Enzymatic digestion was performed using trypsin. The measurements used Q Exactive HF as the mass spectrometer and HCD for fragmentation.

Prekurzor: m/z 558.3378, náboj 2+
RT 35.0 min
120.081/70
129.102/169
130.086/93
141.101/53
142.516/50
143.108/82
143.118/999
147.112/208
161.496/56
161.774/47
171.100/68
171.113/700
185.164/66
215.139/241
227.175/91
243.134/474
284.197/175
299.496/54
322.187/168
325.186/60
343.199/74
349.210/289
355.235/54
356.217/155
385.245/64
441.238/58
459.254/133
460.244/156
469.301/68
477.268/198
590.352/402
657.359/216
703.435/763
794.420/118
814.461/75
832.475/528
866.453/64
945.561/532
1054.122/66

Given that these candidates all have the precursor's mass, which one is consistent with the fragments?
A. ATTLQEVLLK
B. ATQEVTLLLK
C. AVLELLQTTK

C
Count the b and y ions that match: 1 for A, 1 for B and 9 for C.

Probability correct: 0.99
Annotated peaks:
| m/z | ion |
|---|---|
| 129.102 | y1-H2O |
| 130.086 | y1-NH3 |
| 143.118 | a2 |
| 147.112 | y1 |
| 171.113 | b2 |
| 215.139 | int(LE-CO) |
| 227.175 | int(LL) |
| 243.134 | int(LE) |
| 284.197 | b3 |
| 325.186 | int(LQT-H2O) |
| 343.199 | int(LQT) |
| 349.210 | y3 |
| 355.235 | int(LLQ) |
| 356.217 | int(LEL) |
| 459.254 | y4-H2O |
| 460.244 | y4-NH3 |
| 469.301 | int(LELL) |
| 477.268 | y4 |
| 590.352 | y5 |
| 703.435 | y6 |
| 814.461 | y7-H2O |
| 832.475 | y7 |
| 945.561 | y8 |